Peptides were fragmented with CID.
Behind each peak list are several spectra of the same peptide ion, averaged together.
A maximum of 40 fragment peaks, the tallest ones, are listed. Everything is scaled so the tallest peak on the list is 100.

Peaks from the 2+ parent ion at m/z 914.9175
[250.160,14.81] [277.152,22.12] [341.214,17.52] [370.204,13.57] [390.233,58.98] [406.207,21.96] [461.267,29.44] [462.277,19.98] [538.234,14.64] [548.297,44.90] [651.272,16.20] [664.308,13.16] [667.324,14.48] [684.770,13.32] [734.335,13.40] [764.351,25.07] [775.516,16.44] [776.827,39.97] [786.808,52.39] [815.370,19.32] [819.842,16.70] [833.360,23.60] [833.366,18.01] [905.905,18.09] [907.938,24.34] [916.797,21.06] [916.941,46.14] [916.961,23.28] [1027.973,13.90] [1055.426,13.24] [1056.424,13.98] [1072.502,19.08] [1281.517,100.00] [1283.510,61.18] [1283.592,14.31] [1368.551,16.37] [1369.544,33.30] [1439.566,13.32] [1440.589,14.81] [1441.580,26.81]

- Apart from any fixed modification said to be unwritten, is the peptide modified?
  Yes. Modification list: carbamidomethylation on C9.

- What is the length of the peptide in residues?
  Number of residues: 15.

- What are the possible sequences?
  YIIASPEMC(cam)TEQMQK
Probability: 99%
Other contenders: none found

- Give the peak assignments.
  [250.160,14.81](n/a) [277.152,22.12](b2) [341.214,17.52](n/a) [370.204,13.57](n/a) [390.233,58.98](b3) [406.207,21.96](y3) [461.267,29.44](b4) [462.277,19.98](n/a) [538.234,14.64](n/a) [548.297,44.90](b5) [651.272,16.20](n/a) [664.308,13.16](n/a) [667.324,14.48](n/a) [684.770,13.32](y11++) [734.335,13.40](n/a) [764.351,25.07](y6) [775.516,16.44](n/a) [776.827,39.97](y13++) [786.808,52.39](n/a) [815.370,19.32](n/a) [819.842,16.70](n/a) [833.360,23.60](n/a) [833.366,18.01](y14++) [905.905,18.09](precursor-H2O++) [907.938,24.34](n/a) [916.797,21.06](n/a) [916.941,46.14](n/a) [916.961,23.28](n/a) [1027.973,13.90](n/a) [1055.426,13.24](y8) [1056.424,13.98](y8 iso1) [1072.502,19.08](n/a) [1281.517,100.00](y10) [1283.510,61.18](n/a) [1283.592,14.31](n/a) [1368.551,16.37](y11) [1369.544,33.30](n/a) [1439.566,13.32](y12) [1440.589,14.81](y12 iso1) [1441.580,26.81](n/a)

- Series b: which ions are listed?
  b2, b3, b4 and b5.

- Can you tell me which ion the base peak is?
  m/z 1281.517 is due to y10, that is, the last 10 residues (PEMCTEQMQK), charge 1+.

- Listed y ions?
  y3, y6, y8, y10, y11, y12, y13 and y14.

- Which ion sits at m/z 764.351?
  Ion: y6. m/z: 764.351. Corresponds to the last 6 residues (TEQMQK), charge 1+.